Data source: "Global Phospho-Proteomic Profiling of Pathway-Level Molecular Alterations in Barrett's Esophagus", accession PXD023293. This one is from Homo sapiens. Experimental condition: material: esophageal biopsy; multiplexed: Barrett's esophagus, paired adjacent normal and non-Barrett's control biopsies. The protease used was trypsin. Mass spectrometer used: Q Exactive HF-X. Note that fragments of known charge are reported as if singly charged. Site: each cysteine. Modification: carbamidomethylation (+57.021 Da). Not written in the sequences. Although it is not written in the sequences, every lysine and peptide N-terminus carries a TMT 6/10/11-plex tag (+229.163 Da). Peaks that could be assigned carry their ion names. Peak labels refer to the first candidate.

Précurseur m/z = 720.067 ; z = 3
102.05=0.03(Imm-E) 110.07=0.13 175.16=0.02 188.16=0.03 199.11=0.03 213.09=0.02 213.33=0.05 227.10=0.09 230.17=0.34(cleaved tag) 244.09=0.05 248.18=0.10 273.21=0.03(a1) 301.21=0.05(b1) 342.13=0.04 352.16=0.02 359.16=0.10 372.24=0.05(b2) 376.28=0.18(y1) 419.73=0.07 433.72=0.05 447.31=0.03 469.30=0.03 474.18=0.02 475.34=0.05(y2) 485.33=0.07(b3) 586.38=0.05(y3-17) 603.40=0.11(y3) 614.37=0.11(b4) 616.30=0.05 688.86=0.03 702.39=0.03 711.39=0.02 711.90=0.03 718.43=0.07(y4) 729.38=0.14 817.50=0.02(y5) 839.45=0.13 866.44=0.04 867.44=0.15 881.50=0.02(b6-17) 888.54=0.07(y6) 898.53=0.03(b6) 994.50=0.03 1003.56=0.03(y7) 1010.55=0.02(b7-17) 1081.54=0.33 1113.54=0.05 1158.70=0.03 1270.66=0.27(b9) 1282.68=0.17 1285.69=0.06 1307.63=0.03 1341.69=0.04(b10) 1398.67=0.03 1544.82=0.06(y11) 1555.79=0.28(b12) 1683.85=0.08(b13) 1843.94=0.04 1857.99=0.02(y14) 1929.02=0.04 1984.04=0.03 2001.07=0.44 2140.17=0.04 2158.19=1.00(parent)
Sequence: AALEQREQDAVDQVK
P(correct): 99%
Other possibilities: nothing close
Modifications: only the fixed ones
Matched intensity: 52%
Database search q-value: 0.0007
Protein's organism: Homo sapiens